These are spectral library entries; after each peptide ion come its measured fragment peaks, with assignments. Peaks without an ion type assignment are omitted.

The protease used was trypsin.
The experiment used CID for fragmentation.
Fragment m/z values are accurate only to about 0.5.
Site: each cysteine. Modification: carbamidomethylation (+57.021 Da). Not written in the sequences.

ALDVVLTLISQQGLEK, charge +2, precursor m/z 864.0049
389.33 7 y_3
446.36 23 y_4
498.38 7 b_5
557.38 12 y_5-17
574.39 22 y_5
611.44 12 b_6
685.47 13 y_6-17
694.44 53 b_7-18
702.44 43 y_6
712.59 16 b_7
771.48 9 y_7-18
789.49 100 y_7
884.51 7 y_8-18
902.60 100 y_8
903.67 7 y_8 iso1
920.66 26 b_9-18
938.66 62 b_9
1007.65 12 b_10-18
1015.63 28 y_9
1025.71 31 b_10
1116.71 33 y_10
1135.84 7 b_11-18
1153.72 18 b_11
1229.72 20 y_11
1281.83 25 b_12
1338.93 11 b_13
1451.84 19 b_14
1580.95 17 b_15
Conf.: 99%

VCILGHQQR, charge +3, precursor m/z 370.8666
232.23 4 a_2
243.18 10 b_2-17 or b_4^2
284.91 9 y_4^2
426.49 100 y_7^2
431.37 7 y_3
432.33 1 y_3 iso1
506.49 69 y_8^2
625.38 6 y_5
626.40 2 y_5 iso1
Conf.: 98%